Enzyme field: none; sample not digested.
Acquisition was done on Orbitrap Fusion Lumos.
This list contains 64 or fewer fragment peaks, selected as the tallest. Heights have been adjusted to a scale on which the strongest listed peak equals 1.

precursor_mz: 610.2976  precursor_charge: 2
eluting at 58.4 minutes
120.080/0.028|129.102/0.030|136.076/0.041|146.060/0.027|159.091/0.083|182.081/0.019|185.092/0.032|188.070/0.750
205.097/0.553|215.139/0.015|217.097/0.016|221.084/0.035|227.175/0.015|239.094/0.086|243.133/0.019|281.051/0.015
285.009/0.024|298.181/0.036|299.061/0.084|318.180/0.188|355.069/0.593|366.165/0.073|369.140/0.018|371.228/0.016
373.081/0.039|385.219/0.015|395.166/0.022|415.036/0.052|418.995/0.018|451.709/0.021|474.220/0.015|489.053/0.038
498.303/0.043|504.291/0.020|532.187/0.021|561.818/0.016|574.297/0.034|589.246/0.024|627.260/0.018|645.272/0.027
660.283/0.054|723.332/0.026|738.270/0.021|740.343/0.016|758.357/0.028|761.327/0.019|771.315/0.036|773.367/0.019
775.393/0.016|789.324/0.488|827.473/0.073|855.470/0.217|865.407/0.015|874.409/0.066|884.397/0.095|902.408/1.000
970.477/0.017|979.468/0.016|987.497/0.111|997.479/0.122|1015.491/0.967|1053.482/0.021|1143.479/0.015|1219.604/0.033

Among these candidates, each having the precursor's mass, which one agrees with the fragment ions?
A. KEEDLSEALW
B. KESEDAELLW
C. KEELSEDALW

Option B: KESEDAELLW. Matched b and y fragment ions: 5 for A, 10 for B and 5 for C.

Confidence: high, 99%
Identified fragments: 159.091 imm W | 205.097 y1 | 215.139 int(EL-CO) | 227.175 int(LL) | 243.133 int(EL) | 318.180 y2 | 395.166 b7 2+ | 451.709 b8 2+ | 474.220 b4 | 589.246 b5 | 660.283 b6 | 761.327 a7 | 771.315 b7-H2O | 789.324 b7 | 874.409 a8 | 884.397 b8-H2O | 902.408 b8 | 987.497 a9 | 997.479 b9-H2O | 1015.491 b9